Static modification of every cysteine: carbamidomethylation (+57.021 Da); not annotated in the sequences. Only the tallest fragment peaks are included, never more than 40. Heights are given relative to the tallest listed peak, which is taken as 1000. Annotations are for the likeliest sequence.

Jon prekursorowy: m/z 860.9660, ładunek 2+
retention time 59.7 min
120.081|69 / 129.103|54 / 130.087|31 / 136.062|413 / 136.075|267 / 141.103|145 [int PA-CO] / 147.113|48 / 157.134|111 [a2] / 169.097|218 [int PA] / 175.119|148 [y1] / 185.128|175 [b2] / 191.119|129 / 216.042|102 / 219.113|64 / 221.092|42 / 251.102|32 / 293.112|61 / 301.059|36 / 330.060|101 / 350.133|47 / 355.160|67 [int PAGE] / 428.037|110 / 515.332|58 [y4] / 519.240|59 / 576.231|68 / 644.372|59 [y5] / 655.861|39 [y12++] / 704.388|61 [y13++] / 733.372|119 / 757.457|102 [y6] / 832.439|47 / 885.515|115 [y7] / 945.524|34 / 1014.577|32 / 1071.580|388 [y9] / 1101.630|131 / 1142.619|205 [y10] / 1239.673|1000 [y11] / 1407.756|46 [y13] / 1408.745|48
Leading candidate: LAEPAPAGEQLENILR
Probability correct: 0.99
Other contenders: nothing close
PTMs: none | Backbone bonds with an ion: 11 of 15 | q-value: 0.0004 | Neutral mass: 1719.917 Da | Order taken from the database: L1-A2, G8-E9, N13-L15
Probably mixed in: YDDNIGVIVLTGEGEK [z=2] - y1 = 147.113, y5 = 519.240, y7 = 733.372, y8 = 832.439, y9 = 945.524

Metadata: Protease: trypsin.